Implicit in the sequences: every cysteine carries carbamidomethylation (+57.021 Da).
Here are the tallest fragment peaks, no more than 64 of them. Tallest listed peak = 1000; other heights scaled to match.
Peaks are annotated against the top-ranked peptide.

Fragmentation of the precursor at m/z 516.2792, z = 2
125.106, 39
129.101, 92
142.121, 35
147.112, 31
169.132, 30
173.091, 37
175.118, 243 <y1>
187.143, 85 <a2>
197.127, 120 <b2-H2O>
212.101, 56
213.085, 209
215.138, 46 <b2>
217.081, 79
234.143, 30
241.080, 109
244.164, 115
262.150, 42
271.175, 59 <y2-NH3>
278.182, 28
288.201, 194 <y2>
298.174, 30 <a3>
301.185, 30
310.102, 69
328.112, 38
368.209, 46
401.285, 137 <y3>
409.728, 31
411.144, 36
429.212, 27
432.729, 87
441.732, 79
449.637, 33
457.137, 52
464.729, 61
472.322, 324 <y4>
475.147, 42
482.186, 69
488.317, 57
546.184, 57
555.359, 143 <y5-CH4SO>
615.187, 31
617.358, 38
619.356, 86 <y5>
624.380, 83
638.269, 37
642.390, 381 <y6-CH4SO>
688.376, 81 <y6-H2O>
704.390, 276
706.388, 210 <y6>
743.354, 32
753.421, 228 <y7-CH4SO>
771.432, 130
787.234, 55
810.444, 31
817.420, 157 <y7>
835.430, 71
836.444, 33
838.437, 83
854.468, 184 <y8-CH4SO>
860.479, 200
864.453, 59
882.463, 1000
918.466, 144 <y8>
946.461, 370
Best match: LTQ(-nh3)SM(ox)AIIR, probability 90%
Mods: ammonia loss on Q3 and oxidation on M5
Chemical formula: C44H78N12O14S
Theoretical neutral mass: 1030.5481 Da
Precursor error: -4.1 ppm
Intensity explained: 40%
Protein: Glutathione S-transferase class-mu 26 kDa isozyme (P08515)
Species: Schistosoma japonicum
Observed mass: 1030.544 Da

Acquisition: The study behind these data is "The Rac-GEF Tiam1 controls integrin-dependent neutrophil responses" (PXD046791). In terms of species, the sample is from Mus musculus. The study asks how the Rac-GEF Tiam1 controls neutrophil adhesion, migration and effector responses. Proteins binding nucleotide-free GST-Rac1-G15A were pulled down from fMLP-stimulated wild type and Tiam1 knockout mouse neutrophils and identified by mass spectrometry. The proteins were cleaved with trypsin. The fragmentation method was HCD, and the measurements were made on Orbitrap Fusion Lumos.